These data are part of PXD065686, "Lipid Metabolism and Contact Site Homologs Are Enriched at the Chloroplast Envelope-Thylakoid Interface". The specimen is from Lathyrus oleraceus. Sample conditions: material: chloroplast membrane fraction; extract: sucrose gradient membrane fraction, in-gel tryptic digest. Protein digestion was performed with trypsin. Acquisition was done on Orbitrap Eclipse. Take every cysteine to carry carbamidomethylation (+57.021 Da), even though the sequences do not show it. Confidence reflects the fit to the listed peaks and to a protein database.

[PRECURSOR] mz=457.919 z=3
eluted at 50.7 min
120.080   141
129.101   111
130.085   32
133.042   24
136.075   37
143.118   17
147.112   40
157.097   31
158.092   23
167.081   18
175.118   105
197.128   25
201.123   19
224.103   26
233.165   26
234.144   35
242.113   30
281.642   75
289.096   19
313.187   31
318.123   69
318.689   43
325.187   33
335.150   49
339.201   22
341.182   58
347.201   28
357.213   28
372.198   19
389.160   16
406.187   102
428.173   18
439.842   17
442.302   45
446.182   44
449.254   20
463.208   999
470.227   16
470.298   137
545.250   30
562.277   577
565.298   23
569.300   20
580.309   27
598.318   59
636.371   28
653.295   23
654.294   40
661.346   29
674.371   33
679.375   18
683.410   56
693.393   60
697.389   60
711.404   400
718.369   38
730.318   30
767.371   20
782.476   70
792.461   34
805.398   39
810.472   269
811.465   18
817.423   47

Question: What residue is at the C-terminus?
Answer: Arginine (R).

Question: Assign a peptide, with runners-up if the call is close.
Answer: KLDIPSGVVGACR
Certainty: high
Alternative assignments: n/a

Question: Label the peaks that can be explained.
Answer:
- 463.208: y4
- 562.277: y5
- 711.404: b7
- 810.472: b8
- 470.298: b4
- 129.101: int. GV-CO
- 175.118: y1
- 406.187: y3
- 281.642: y5 2+
- 782.476: a8
- 318.123: y2-NH3
- 693.393: b7-H2O
- 341.182: int. PSGV
- 683.410: a7
- 335.150: y2
- 442.302: a4
- 446.182: y4-NH3
- 318.689: b6-H2O 2+
- 805.398: y8
- 718.369: y7
- 792.461: b8-H2O
- 313.187: int. GVVG
- 157.097: int. GV
- 545.250: y5-NH3
- 242.113: int. PSG
- 661.346: y6
- 357.213: b3
- 347.201: b7-H2O 2+
- 636.371: b6-H2O
- 224.103: int. PSG-H2O
- 133.042: imm. C(cam)
- 158.092: y1-NH3
- 339.201: b3-H2O
- 289.096: int. GAC
- 389.160: y3-NH3